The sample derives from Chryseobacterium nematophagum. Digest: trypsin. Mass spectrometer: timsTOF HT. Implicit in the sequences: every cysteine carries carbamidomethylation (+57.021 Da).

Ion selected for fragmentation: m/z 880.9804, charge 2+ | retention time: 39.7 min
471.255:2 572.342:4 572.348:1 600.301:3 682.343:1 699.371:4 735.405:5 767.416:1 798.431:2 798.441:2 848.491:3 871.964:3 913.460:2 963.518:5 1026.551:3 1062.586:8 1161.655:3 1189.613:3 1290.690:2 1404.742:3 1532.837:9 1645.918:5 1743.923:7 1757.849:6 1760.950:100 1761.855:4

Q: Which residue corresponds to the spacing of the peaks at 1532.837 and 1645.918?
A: Subtraction gives 113.081, which matches the residue mass of leucine or isoleucine (L/I) (113.084).

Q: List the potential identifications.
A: {"DIKNEVVDIYPTQVK": "very strong"}

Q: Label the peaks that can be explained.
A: b4 (471.255); y5 (572.342); b5 (600.301); b6-NH3 (682.343); b6 (699.371); y6 (735.405); b7 (798.431); y7 (848.491); b8 (913.460); y8 (963.518); b9 (1026.551); y9 (1062.586); y10 (1161.655); b10 (1189.613); y11 (1290.690); y12 (1404.742); y13 (1532.837); y14 (1645.918); p (1760.950)

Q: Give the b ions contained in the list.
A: b4, b5, b6, b7, b8, b9 and b10.

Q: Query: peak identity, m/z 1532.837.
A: The ion observed at m/z 1532.837 is y13. It represents the last 13 residues (KNEVVDIYPTQVK), charge 1+.